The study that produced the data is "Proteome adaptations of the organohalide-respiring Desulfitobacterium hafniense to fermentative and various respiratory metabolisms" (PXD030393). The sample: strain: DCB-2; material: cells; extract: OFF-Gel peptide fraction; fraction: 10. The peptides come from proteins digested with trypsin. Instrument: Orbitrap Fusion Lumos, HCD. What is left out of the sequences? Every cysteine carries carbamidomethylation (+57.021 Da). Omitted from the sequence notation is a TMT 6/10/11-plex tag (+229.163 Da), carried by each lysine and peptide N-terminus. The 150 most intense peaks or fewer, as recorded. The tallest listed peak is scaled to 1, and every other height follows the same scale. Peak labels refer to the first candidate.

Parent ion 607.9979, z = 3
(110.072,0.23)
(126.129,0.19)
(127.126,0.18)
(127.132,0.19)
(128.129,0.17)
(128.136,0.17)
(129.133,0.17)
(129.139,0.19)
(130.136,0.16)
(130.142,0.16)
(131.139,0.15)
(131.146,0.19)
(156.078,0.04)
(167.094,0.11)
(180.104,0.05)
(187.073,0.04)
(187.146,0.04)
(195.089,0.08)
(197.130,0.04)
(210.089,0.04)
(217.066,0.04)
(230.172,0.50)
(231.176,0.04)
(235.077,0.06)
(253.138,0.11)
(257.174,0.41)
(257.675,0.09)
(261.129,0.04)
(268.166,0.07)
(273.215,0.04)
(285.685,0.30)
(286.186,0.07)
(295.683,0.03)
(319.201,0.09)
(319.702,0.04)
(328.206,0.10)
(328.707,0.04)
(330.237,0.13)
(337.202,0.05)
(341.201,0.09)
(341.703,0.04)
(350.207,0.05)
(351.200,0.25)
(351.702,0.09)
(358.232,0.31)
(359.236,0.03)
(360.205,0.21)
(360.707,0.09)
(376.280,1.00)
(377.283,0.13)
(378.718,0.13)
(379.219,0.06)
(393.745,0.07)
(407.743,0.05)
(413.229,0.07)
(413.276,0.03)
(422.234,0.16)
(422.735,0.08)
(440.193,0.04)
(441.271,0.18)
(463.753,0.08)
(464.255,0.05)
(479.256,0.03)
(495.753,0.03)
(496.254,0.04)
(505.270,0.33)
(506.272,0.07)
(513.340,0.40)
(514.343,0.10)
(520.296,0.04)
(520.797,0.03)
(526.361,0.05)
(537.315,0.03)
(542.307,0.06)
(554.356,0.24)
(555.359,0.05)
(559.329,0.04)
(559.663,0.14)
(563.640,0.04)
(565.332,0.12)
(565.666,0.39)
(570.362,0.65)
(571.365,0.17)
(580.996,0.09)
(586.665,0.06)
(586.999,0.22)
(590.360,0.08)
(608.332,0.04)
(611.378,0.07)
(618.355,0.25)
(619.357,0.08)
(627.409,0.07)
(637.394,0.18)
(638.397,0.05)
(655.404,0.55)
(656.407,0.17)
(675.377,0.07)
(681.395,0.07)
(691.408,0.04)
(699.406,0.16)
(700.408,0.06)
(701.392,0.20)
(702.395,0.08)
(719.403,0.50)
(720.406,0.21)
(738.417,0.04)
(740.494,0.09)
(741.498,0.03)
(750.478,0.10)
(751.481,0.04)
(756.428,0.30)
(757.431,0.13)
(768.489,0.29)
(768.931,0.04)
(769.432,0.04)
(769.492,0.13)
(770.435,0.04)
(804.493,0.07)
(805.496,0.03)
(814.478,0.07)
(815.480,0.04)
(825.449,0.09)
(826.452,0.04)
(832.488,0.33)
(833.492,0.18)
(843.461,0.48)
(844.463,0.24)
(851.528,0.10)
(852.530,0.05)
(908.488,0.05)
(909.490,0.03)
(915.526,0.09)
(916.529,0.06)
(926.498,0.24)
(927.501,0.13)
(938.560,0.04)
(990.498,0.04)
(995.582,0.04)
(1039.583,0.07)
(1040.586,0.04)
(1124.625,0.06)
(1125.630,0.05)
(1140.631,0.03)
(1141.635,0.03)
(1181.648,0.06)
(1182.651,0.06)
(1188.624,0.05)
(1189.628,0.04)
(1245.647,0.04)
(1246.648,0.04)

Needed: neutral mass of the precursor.
The expression (m/z − 1.00728) × 3 evaluates to 1820.972 Da.

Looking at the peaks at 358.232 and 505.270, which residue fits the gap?
Subtraction gives 147.038, which matches the residue mass of methionine (M) with oxidation (147.035).

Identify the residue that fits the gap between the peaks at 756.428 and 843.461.
A gap of 87.033 fits serine (S), residue mass 87.032.

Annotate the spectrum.
y1+ (376.280), y2+ (513.340), y2++ (257.174), y3+ (570.362), y3++ (285.685), y4+ (699.406), y4++ (350.207), y5+ (756.428), y5++ (378.718), y6+ (843.461), y6++ (422.234), y7+ (990.498), y7++ (495.753), b1+ (358.232), b2+ (505.270), b3+ (618.355), b4+ (719.403), b5+ (832.488), y4-H2O+ (681.395), y4-H2O++ (341.201), y5-H2O+ (738.417), y6-H2O+ (825.449), y6-H2O++ (413.229), y7-CH4SO+ (926.498), y7-CH4SO++ (463.753), y8-CH4SO+ (1039.583), y9-CH4SO+ (1140.631), b2-CH4SO+ (441.271), b3-CH4SO+ (554.356), b4-CH4SO+ (655.404), b4-H2O+ (701.392), b5-CH4SO+ (768.489), b5-H2O+ (814.478), b6-CH4SO+ (915.526), b9-CH4SO+ (1188.624), b10-CH4SO+ (1245.647), a1+ (330.237), a3+ (590.360), a4+ (691.408), a5+ (804.493), precursor-CH4SO+++ (586.665), GH-CO internal (167.094), GE internal (187.073), GH internal (195.089), M(ox)S-H2O internal (217.066), M(ox)S internal (235.077), M(ox)L internal (261.129), imm. H (110.072), whole tag (230.172), reporter ion (126.129), reporter ion (127.126), reporter ion (127.132), reporter ion (128.129), reporter ion (128.136), reporter ion (129.133), reporter ion (129.139), reporter ion (130.136), reporter ion (130.142), reporter ion (131.139), reporter ion (131.146), whole tag isotope (231.176), y2++ isotope (257.675), y3++ isotope (286.186), y4-H2O++ isotope (341.703), b1+ isotope (359.236), y1+ isotope (377.283), y5++ isotope (379.219), y6++ isotope (422.735), y7-CH4SO++ isotope (464.255), y7++ isotope (496.254), b2+ isotope (506.272), y2+ isotope (514.343), b3-CH4SO+ isotope (555.359), y3+ isotope (571.365), b3+ isotope (619.357), b4-CH4SO+ isotope (656.407), y4+ isotope (700.408), b4-H2O+ isotope (702.395), b4+ isotope (720.406), y5+ isotope (757.431), b5-CH4SO+ isotope (769.492), a5+ isotope (805.496), b5-H2O+ isotope (815.480), y6-H2O+ isotope (826.452), b5+ isotope (833.492), y6+ isotope (844.463), b6-CH4SO+ isotope (916.529), y7-CH4SO+ isotope (927.501), y8-CH4SO+ isotope (1040.586), y9-CH4SO+ isotope (1141.635), b9-CH4SO+ isotope (1189.628), b10-CH4SO+ isotope (1246.648)

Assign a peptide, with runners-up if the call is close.
QM(ox)LTLM(ox)SGEGHK, firm, 99%

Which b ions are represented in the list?
b1, b2, b3, b4 and b5.

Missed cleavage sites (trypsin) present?
No missed cleavages.

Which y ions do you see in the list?
y1, y2, y3, y4, y5, y6 and y7.

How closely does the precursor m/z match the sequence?
The theoretical m/z is 607.9916, which gives an error of +10.3 ppm.